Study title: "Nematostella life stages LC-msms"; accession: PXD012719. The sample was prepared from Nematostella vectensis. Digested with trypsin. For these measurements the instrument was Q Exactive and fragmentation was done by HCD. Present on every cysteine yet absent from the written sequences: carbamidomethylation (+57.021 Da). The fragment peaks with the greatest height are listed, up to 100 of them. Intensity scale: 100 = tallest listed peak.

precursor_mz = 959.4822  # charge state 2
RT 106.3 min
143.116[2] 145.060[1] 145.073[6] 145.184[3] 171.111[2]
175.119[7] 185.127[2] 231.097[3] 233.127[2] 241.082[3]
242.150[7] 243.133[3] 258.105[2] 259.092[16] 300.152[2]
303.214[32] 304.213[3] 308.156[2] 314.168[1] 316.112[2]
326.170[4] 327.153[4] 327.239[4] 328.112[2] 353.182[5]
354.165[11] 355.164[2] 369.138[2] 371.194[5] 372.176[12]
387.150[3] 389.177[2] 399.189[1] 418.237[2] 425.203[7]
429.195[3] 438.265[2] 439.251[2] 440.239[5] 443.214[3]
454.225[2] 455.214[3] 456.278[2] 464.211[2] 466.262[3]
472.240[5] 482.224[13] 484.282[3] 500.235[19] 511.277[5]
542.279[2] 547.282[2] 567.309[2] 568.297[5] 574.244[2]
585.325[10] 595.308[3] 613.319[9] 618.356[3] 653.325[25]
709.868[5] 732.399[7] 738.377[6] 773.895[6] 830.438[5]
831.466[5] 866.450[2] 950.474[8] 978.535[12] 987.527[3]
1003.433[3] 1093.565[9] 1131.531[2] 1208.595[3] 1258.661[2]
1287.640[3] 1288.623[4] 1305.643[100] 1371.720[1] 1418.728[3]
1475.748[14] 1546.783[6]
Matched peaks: 143.116 internal GL-28; 171.111 internal GL; 175.119 y1; 185.127 internal LA; 231.097 a2; 241.082 b2-18; 242.150 internal LAG; 243.133 internal EL; 259.092 b2; 303.214 y2; 314.168 internal ELA; 326.170 internal LPD; 328.112 internal PDD; 354.165 b3-18; 371.194 internal ELAG; 372.176 b3; 418.237 y3; 425.203 b4-18; 443.214 b4; 472.240 a5; 482.224 b5-18; 500.235 b5; 547.282 y9^2+; 585.325 a6; 595.308 b6-18; 613.319 b6; 618.356 y5; 653.325 y11^2+; 709.868 y12^2+; 732.399 y6; 738.377 y13^2+; 773.895 y14^2+; 830.438 y15^2+; 831.466 y7; 950.474 precursor-18^2+; 978.535 y8; 1093.565 y9; 1208.595 y10; 1287.640 y11-18; 1288.623 y11-17; 1305.643 y11; 1418.728 y12; 1475.748 y13; 1546.783 y14
Candidate: EELAGLPDDFVNSLDKR (99%)
Modified residues: none | Formula: C83H132N22O30 | Precursor error: +1.0 ppm | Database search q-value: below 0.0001 | Source protein: Peptidase M3A/M3B catalytic domain-containing protein (NEMVEDRAFT_v1g178888, A7RJZ8) | Location: 180-196 | Precursor neutral mass: 1916.950 Da | Residues whose order the peaks leave open: S13-L14